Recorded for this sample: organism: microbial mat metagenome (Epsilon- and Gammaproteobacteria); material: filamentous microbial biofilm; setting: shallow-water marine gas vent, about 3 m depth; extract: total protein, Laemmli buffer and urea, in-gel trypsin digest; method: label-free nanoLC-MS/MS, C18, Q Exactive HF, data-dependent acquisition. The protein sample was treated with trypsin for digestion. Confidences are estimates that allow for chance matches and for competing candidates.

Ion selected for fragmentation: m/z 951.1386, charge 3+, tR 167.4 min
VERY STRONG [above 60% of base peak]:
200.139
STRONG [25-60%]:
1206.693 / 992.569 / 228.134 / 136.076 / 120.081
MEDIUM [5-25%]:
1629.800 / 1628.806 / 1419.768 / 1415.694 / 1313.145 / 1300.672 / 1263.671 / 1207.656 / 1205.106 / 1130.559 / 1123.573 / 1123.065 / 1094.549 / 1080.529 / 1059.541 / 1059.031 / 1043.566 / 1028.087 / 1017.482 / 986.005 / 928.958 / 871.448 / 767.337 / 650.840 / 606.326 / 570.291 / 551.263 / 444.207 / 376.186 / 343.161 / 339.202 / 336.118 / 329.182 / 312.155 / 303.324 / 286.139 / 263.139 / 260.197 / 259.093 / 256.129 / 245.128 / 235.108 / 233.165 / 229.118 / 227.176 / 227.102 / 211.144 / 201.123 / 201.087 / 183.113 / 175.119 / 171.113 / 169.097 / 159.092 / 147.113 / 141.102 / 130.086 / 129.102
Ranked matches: unknown
Measured neutral mass: 2850.394 Da